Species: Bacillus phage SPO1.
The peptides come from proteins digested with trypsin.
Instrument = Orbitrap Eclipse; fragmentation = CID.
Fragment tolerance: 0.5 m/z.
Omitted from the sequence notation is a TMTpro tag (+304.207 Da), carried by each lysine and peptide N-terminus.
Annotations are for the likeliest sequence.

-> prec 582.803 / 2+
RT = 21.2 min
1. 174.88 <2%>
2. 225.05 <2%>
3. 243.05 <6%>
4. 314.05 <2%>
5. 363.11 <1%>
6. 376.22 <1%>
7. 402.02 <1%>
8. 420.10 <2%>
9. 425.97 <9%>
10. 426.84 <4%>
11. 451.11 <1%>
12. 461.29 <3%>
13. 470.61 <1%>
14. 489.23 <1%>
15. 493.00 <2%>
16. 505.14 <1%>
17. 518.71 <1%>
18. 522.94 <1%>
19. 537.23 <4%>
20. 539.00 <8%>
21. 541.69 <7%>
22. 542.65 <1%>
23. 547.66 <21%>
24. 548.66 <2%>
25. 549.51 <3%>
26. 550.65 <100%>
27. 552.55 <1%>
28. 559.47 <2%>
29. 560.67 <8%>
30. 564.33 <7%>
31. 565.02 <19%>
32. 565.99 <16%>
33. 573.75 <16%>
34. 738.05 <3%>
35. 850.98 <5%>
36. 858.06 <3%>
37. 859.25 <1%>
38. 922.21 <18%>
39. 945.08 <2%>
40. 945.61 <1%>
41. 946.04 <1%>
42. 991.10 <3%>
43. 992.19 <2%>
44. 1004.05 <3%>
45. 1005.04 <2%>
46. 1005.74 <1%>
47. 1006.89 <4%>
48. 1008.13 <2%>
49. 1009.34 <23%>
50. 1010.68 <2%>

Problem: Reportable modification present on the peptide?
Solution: Yes. To report: oxidation on M2.

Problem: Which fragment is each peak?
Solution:
243.05 y2
314.05 y3
573.75 prec-H2O^2
738.05 b4
922.21 b6
991.10 b7-H2O
1009.34 b7

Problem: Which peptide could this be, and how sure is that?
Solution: AM[+15.9949]TNLASH, 99%

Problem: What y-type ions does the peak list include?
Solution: y2 and y3.

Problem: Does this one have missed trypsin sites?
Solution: Missed sites: 0.

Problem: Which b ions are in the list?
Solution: b4, b6 and b7.